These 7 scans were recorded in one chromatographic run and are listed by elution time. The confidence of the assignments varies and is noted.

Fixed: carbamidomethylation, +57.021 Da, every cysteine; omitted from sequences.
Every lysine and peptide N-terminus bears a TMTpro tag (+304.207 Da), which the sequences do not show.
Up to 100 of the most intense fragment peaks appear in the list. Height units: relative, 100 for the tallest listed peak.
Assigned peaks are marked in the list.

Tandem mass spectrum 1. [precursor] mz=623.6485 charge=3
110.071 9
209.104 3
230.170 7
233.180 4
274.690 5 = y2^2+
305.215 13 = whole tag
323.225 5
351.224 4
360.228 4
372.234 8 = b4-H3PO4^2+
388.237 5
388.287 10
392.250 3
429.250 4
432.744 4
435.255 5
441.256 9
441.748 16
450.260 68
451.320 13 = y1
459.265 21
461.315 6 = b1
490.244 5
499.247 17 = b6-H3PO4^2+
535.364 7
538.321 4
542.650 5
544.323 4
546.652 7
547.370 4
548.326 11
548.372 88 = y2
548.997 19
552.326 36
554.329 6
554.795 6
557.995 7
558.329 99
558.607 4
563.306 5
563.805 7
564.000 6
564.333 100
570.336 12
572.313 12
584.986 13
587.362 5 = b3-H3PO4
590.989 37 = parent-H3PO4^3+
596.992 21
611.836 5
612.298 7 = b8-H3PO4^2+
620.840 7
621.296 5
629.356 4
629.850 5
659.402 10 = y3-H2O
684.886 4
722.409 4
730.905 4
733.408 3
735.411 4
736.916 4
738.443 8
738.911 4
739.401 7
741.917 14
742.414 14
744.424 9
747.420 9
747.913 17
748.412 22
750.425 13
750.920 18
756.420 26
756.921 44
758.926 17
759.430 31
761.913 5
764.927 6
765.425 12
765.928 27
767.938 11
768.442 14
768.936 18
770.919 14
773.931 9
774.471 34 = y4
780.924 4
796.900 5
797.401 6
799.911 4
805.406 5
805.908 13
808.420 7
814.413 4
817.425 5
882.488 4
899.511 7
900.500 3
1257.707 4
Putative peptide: RGS[Phospho]RSS[Phospho]PEPK
Confidence in the match: moderate, 80%
Other candidates: RGS[Phospho]RS[Phospho]SPEPK (very weak, 15%)
The site of the modification is ambiguous.
Protein match: Serine/arginine repetitive matrix protein 2 (SRRM2, Q9UQ35)
Location: 1670-1679
Protein's organism: Homo sapiens

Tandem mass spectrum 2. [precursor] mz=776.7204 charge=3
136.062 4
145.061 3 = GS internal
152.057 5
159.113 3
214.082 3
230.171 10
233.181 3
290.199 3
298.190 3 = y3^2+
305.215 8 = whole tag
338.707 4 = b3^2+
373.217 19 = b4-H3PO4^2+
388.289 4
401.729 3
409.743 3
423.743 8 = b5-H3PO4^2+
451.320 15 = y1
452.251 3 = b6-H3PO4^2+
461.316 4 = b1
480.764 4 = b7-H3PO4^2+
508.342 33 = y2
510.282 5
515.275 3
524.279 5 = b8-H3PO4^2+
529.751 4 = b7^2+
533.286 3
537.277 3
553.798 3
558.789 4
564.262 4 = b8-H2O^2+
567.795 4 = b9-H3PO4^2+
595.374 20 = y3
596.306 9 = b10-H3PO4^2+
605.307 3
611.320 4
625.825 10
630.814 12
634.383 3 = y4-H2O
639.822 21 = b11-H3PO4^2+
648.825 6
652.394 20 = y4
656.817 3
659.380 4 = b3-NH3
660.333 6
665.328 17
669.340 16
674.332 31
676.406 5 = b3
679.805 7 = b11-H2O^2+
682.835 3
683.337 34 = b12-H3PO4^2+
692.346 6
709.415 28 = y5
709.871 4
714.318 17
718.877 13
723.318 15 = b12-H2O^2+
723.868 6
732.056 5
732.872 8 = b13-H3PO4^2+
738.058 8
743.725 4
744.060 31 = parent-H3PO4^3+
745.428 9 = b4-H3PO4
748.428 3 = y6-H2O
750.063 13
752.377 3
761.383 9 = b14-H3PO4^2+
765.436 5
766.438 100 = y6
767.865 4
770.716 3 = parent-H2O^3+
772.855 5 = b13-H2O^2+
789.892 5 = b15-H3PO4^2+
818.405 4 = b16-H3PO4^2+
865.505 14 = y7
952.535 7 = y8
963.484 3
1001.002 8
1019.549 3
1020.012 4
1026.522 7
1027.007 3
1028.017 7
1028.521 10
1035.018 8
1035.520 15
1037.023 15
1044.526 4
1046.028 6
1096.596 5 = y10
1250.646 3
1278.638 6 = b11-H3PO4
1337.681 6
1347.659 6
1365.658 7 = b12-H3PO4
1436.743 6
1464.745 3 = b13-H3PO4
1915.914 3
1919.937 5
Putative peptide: RTNS[Phospho]TGGSSGSSVGGGSGK
Confidence in the match: very strong, 98%
Matched intensity: 57%
Backbone bonds with an ion: 12 of 18
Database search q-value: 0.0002
Protein match: ELKS/Rab6-interacting/CAST family member 1 (ERC1, Q8IUD2)
Location: 34-52
Protein's organism: Homo sapiens
Residues whose order the peaks leave open: T2-N3, S4-G7, G10-S11

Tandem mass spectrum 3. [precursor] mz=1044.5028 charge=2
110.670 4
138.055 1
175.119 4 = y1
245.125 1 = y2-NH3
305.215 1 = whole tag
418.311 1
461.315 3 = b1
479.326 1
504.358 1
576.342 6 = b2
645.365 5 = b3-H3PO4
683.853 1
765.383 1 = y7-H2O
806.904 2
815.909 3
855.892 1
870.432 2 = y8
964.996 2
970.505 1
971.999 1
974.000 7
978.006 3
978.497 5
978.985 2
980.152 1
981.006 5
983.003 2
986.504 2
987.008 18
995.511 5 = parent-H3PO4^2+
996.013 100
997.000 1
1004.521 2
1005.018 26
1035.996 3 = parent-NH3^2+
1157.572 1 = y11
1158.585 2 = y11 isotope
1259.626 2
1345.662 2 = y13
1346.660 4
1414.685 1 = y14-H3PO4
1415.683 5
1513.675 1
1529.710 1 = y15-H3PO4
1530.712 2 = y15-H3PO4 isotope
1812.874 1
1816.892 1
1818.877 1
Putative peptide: RDS[Phospho]STSTVSSAYTVSR
Confidence in the match: strong, 85%
Other candidates: anything else (very weak, 15%)
Matched intensity: 17%
Backbone bonds with an ion: 6 of 15
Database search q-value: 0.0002
Protein match: Zinc finger protein GLI2 (GLI2, P10070)
Location: 806-821
Protein's organism: Homo sapiens
Residues whose order the peaks leave open: S4-T5, S6-V8, S9-S15

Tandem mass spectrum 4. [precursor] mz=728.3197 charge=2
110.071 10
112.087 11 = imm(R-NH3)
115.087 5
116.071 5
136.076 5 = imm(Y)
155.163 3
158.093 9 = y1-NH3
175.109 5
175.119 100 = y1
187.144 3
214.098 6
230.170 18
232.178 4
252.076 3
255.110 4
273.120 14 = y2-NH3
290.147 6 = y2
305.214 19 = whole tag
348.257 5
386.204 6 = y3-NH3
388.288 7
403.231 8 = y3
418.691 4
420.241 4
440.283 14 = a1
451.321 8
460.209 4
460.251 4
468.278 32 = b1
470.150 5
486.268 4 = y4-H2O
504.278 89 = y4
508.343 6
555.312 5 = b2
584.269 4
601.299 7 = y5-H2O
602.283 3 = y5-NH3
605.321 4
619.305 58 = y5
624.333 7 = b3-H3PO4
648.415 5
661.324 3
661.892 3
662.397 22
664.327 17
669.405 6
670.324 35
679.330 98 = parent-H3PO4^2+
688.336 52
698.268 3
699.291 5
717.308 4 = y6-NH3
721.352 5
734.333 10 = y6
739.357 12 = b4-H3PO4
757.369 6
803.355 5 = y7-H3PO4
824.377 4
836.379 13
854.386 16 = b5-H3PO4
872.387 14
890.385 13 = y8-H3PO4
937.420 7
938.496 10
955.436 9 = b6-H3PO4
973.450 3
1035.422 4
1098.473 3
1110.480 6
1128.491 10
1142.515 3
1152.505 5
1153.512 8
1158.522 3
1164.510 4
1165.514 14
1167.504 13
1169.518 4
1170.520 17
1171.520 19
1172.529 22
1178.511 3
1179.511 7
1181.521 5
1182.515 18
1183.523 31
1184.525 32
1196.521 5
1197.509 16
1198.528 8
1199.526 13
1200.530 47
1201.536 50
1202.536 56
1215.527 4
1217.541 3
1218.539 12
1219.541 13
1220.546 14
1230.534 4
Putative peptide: YSS[Phospho]DDTLDR
Confidence in the match: very strong, 98%
Matched intensity: 41%
Backbone bonds with an ion: 8 of 8
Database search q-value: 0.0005
Protein match: Sciellin (SCEL, O95171)
Location: 89-97
Protein's organism: Homo sapiens
Residues whose order the peaks leave open: none

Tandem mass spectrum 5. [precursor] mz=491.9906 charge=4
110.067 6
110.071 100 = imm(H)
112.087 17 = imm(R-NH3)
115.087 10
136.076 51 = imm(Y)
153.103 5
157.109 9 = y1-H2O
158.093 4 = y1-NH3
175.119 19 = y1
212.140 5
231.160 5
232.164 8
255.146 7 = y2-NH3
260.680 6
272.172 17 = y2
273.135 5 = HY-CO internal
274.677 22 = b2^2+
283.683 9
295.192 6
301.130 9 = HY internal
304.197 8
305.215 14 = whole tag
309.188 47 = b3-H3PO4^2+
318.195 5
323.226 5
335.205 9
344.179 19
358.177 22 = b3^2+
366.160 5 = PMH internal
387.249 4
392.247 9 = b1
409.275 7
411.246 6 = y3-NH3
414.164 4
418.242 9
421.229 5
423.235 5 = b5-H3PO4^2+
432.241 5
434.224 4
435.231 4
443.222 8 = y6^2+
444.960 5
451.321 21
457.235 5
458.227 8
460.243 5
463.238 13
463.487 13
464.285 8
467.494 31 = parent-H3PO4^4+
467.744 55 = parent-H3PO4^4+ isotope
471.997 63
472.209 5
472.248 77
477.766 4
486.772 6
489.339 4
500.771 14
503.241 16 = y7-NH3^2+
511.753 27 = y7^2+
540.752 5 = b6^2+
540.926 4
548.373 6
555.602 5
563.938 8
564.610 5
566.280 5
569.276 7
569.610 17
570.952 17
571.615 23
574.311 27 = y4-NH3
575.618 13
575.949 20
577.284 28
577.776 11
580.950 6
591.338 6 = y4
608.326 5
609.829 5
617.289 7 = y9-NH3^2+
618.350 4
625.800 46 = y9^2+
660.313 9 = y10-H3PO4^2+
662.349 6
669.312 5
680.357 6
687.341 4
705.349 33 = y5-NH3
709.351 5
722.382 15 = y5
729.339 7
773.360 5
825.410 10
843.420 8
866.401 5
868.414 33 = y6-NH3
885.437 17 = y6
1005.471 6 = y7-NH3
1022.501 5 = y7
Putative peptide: SRS[Phospho]PMHYMYRPR
Confidence in the match: very strong, 99%
Matched intensity: 52%
Backbone bonds with an ion: 9 of 11
Protein match: Zinc finger protein 638 (ZNF638, Q14966)
Location: 508-519
Protein's organism: Homo sapiens
Residues whose order the peaks leave open: P4-M5, Y9-R10

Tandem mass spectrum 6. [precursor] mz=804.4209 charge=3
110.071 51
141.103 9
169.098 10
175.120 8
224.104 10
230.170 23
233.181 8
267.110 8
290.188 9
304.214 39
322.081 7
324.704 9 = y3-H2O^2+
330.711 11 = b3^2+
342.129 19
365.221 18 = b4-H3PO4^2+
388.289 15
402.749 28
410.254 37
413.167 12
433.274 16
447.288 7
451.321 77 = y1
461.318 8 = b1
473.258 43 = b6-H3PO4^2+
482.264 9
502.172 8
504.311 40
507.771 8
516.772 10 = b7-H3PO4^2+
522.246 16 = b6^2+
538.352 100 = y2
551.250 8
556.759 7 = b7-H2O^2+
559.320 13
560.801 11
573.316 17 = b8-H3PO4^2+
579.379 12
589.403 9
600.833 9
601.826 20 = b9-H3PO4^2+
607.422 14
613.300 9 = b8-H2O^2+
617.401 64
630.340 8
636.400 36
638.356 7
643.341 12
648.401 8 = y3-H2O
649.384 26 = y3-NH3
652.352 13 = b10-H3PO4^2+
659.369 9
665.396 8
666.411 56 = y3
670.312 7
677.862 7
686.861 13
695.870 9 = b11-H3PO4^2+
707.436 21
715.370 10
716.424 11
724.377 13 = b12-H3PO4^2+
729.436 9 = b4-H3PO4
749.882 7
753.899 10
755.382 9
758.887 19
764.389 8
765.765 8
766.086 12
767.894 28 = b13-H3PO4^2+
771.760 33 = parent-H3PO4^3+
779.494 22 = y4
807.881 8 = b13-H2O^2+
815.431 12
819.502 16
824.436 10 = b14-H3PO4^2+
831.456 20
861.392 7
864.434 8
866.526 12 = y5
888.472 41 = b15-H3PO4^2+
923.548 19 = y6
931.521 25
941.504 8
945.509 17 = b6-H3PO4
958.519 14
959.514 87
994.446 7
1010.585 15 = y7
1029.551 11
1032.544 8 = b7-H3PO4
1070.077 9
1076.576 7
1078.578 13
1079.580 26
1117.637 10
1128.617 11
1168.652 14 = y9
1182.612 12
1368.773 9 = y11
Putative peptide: RAQS[Phospho]TDSLGTSGSLQSK
Confidence in the match: strong, 95%
Matched intensity: 41%
Backbone bonds with an ion: 11 of 16
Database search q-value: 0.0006
Protein match: Rab GTPase-binding effector protein 1 (RABEP1, Q15276)
Location: 404-420
Protein's organism: Homo sapiens
Residues whose order the peaks leave open: A2-Q3, S4-D6, S7-L8, G9-T10

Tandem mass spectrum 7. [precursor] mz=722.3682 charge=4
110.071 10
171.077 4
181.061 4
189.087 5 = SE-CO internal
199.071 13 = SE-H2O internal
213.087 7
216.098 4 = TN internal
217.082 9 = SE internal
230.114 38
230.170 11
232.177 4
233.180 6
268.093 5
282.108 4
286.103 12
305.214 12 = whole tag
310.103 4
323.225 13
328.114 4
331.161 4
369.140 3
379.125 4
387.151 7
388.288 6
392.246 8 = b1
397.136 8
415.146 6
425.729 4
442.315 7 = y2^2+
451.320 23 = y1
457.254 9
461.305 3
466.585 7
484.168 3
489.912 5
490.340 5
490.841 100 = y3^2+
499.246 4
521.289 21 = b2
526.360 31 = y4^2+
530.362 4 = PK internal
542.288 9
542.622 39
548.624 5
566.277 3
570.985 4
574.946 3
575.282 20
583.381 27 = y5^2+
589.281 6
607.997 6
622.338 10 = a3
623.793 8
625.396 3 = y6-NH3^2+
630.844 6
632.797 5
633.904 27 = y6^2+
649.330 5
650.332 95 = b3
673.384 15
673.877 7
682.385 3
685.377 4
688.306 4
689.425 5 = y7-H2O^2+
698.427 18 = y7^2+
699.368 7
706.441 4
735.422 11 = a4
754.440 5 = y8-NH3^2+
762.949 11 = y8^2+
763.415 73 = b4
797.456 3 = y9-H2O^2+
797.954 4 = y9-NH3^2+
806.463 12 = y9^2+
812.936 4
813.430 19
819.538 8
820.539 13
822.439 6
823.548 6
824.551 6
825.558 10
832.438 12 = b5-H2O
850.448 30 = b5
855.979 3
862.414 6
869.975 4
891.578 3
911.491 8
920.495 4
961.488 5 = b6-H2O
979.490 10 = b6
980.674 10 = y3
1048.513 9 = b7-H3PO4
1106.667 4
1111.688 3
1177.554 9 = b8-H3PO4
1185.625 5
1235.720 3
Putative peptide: SEEISES[Phospho]ESEETNAPKK
Confidence in the match: strong, 95%
Other candidates: SEEISESES[Phospho]EETNAPKK (very weak, 5%)
The site of the modification is ambiguous.
Matched intensity: 56%
Backbone bonds with an ion: 15 of 16
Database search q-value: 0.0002
Protein match: Atrophin-1 (ATN1, P54259)
Location: 73-89
Protein's organism: Homo sapiens
Residues whose order the peaks leave open: S7-E8

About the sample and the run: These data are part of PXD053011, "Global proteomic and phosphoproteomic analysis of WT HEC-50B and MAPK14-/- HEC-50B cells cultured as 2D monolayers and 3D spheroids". The sample under study is from Homo sapiens. Digest: trypsin. Acquired on Orbitrap Exploris 480 with HCD.